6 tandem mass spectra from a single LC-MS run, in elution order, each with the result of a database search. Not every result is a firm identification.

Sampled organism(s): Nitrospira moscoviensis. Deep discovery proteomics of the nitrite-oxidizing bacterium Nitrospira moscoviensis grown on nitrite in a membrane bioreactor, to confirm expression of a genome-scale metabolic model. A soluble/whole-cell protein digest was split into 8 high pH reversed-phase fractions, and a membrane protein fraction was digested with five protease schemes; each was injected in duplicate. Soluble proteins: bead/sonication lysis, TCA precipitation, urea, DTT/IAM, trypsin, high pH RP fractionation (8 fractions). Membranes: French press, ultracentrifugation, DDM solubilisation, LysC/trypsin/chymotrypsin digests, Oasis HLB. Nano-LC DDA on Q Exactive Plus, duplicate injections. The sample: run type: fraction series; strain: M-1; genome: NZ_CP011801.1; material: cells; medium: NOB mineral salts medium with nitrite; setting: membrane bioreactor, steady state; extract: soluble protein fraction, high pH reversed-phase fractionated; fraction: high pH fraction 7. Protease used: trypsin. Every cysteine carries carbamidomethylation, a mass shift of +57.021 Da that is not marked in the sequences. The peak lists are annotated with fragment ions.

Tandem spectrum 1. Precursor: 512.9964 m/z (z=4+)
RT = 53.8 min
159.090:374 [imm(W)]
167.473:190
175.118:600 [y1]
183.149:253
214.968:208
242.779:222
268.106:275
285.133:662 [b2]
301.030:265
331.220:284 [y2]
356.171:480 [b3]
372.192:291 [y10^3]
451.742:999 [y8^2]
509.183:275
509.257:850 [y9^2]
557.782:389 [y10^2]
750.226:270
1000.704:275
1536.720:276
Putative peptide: FHAFWTGSPN(+0.98)GTQAVDRR as its M+1 isotope (75%)

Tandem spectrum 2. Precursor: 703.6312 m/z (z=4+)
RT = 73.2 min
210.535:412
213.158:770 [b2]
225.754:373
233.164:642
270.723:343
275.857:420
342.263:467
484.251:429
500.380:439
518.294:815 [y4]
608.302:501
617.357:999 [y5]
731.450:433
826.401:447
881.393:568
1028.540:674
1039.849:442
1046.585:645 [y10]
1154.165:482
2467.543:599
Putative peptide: IVVGENRPFPTGQAQGITGGTLVTIER as its M+1 isotope (55%)

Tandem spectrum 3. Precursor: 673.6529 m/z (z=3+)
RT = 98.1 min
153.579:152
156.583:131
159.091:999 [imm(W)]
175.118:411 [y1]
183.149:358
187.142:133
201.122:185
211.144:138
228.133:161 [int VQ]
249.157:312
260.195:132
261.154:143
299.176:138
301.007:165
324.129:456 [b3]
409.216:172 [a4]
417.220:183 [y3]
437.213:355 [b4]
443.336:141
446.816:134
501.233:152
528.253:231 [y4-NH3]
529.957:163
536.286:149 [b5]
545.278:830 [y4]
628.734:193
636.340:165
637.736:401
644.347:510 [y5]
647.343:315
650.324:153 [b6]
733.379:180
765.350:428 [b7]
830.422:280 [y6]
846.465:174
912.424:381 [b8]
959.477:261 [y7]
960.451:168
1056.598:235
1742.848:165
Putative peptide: ADHIVNDFFEWVQQNR as its M+1 isotope (99%)
Modifications: none
Elemental formula: C91H128N26O27
Calculated monoisotopic mass: 2016.9442 Da
Residues the ladder does not order: A1-H3, Q14-N15

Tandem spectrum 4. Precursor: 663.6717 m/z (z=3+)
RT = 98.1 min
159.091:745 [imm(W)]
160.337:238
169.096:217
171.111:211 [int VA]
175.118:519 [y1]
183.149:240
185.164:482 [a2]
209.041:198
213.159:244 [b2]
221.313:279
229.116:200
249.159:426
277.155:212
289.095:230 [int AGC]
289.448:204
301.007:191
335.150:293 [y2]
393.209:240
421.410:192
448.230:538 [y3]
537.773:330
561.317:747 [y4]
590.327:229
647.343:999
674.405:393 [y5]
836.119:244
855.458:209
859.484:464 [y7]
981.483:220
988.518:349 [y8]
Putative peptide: IVAGCIAEWEGQILLCR as its M+1 isotope (99%)
Modifications: only the fixed ones
Elemental formula: C87H142N24O25S2
Calculated monoisotopic mass: 1987.0019 Da
Residues the ladder does not order: I1-V2, A3-W9, G11-Q12

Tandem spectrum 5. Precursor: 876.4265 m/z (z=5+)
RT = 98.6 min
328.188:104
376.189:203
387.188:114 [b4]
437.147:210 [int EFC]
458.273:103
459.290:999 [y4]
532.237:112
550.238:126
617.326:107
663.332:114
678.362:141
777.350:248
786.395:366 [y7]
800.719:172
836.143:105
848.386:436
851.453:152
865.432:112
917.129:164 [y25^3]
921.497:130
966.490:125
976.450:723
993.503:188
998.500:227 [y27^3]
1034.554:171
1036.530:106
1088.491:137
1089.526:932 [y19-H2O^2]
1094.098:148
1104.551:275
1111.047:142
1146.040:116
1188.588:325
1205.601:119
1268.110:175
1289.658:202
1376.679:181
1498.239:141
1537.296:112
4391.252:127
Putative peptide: GTEVTAEFCEFLPFAGIVVNTRPFKVENHDADPDDPKSK as its M+1 isotope (35%); GTEVTAEFCEFLPFAGIVVNTRPFKVEN(+0.98)HDADPDDPKSK (15%); GTEVTAEFCEFLPFAGIVVN(+0.98)TRPFKVENHDADPDDPKSK (5%)

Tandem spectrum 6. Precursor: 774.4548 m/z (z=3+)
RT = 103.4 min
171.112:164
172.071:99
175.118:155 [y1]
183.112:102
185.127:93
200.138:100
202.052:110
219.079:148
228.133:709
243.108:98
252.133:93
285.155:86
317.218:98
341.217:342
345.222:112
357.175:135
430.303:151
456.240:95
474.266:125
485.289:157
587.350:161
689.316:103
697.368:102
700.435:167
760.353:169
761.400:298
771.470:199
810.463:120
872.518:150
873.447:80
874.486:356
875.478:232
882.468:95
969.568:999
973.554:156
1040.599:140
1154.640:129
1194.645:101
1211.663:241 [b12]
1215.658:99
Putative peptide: AFSVAFGLAIHPKIVRPRWR (25%); GIGLM(+15.99)LLPAVLLGVAGEIVFPPK as its M+1 isotope (10%)
More than one peptide fits the precursor and some of the fragments.